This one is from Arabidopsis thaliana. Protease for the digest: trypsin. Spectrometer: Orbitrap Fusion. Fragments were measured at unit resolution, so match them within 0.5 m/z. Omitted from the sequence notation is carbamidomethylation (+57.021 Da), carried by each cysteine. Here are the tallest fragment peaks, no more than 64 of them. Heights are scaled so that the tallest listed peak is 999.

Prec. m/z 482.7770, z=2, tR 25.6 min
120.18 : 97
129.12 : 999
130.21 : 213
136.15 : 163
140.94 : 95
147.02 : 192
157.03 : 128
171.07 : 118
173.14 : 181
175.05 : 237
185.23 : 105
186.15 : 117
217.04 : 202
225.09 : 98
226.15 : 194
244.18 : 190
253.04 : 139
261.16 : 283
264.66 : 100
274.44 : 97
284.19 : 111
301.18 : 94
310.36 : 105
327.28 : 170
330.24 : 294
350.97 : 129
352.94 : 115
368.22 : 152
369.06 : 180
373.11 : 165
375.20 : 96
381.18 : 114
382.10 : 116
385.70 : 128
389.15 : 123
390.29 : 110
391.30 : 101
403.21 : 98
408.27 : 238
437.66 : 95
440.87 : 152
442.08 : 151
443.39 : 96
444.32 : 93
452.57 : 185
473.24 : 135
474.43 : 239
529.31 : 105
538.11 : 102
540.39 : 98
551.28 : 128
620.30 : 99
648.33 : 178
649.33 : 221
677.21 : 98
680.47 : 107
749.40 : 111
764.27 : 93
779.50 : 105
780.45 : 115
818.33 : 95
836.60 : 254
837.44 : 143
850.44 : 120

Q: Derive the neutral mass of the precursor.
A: The calculation (m/z − 1.00728) × 2 returns 963.539 Da.

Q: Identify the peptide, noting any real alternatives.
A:
1) KSELVFNK: 99%

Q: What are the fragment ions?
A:
120.18,Imm-F
129.12,y1-H2O
147.02,y1
244.18,y2-NH3
261.16,y2
327.28,b3-H2O
408.27,y3
540.39,b5-NH3
620.30,y5
749.40,y6
836.60,y7
837.44,y7 isotope

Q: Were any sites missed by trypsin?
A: 1 skipped, after K1.